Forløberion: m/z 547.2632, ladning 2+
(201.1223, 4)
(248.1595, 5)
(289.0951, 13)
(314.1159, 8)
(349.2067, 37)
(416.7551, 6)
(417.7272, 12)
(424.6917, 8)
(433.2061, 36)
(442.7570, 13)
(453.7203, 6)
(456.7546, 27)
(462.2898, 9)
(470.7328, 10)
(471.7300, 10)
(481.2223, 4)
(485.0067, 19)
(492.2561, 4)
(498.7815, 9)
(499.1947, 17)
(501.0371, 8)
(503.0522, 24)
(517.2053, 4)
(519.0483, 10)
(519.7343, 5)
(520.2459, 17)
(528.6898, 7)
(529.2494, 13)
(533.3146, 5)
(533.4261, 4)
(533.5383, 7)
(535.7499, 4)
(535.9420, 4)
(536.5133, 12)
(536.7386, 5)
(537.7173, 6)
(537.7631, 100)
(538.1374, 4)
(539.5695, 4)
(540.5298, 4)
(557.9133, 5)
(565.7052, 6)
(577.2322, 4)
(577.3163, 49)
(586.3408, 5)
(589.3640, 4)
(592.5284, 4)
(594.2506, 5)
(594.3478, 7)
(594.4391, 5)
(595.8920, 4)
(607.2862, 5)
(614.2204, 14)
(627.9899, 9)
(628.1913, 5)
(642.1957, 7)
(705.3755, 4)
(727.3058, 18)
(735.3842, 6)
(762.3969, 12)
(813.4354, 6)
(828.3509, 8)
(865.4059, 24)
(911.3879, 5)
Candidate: EVCGQDITTK
Est. probability: 99%
Also possible: none close
Elemental formula: C44H76N12O18S
Error: -0.3 ppm
Matched intensity: 37%
Bonds covered: 7 of 9
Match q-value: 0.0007
Protein: Serine/threonine-protein phosphatase 2A 65 kDa regulatory subunit A alpha isoform (PPP2R1A, P30153)
Location: 510-519
Fragment annotation:
* 248.16 = y2
* 349.21 = y3
* 462.29 = y4
* 577.32 = y5
* 705.38 = y6
* 762.40 = y7
* 865.41 = y8
* 433.21 = y8^2
* 517.21 = b5
* 424.69 = y8-NH3^2
* 314.12 = b3-H2O
* 499.19 = b5-H2O
* 614.22 = b6-H2O
* 727.31 = b7-H2O
* 828.35 = b8-H2O
* 201.12 = a2
* 289.10 = internal-CGQ

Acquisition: This one is from Homo sapiens. Sample conditions: material: tumor tissue; clinical group: clear cell renal cell carcinoma; extract: HLA class I peptides (W6/32 immunoprecipitation). Peptides analyzed as is, no protease digest. Acquired on LTQ Orbitrap with CID.